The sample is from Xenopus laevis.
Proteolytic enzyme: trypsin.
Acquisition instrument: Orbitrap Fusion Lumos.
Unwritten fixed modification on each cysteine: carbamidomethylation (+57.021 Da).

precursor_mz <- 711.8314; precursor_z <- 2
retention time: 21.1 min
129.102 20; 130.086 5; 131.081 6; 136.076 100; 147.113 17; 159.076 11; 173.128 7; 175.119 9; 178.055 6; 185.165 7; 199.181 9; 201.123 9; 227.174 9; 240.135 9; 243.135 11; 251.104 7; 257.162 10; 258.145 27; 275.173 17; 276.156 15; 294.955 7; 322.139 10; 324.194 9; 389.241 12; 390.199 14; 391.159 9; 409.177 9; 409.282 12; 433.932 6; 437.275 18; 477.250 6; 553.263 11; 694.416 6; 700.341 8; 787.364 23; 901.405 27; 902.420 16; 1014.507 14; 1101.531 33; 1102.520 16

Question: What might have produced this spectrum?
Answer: TGYSLNSFYDQK
Confidence: 99%

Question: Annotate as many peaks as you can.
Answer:
147.113 → y1
275.173 → y2
390.199 → y3
553.263 → y4
700.341 → y5
787.364 → y6
901.405 → y7
1014.507 → y8
1101.531 → y9
159.076 → b2
322.139 → b3
409.177 → b4
129.102 → y1-H2O
130.086 → y1-NH3
257.162 → y2-H2O
258.145 → y2-NH3
391.159 → b4-H2O
131.081 → a2
173.128 → internal SL-CO
201.123 → internal SL
251.104 → internal YS
136.076 → immonium Y